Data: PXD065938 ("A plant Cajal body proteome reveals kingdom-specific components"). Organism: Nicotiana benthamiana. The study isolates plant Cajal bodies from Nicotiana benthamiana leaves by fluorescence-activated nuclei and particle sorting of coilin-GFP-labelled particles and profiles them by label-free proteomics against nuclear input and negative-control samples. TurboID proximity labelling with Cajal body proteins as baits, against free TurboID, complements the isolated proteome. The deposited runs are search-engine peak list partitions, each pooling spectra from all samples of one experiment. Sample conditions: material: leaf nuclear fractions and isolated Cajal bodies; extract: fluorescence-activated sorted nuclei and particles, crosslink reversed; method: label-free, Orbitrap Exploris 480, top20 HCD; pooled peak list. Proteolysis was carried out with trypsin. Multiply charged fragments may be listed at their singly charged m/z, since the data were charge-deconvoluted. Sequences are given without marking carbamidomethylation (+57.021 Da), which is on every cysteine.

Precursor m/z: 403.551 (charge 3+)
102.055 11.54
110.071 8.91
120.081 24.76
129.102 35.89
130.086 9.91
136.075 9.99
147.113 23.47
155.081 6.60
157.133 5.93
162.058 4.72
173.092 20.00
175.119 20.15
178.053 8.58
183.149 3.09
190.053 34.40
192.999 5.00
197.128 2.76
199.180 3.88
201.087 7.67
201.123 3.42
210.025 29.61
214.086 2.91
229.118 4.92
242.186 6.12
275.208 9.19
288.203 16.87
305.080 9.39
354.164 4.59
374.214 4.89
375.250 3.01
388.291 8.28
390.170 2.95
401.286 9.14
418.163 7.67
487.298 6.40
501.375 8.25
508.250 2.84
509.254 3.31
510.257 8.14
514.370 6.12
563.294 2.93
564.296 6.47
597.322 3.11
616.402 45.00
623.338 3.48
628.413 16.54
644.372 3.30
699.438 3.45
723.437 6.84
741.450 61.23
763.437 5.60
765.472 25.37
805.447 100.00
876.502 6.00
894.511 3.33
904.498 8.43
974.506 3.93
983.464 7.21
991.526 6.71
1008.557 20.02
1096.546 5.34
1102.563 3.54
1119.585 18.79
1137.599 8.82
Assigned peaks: immonium E = 102.055, immonium H = 110.071, a(2) = 173.092, y(1) = 175.119, b(2) = 201.087, y(2) = 288.203, y(3) = 401.286, b(9)-17(2+) = 509.254, y(4) = 514.370, y(5) = 628.413, y(6) = 765.472, y(7)-18 = 876.502, y(7) = 894.511, y(8)-17 = 991.526, y(8) = 1008.557, y(9)-18 = 1119.585, y(9) = 1137.599
Putative IDs:
#1 AENEHNILLR (0.99)
PTMs: none | Molecular formula: C51H85N17O17 | Calculated monoisotopic mass: 1207.6309 Da | Share of listed intensity explained: 27% | Cleavages seen: 9 of 9 | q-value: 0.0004 | Measured neutral mass: 1207.631 Da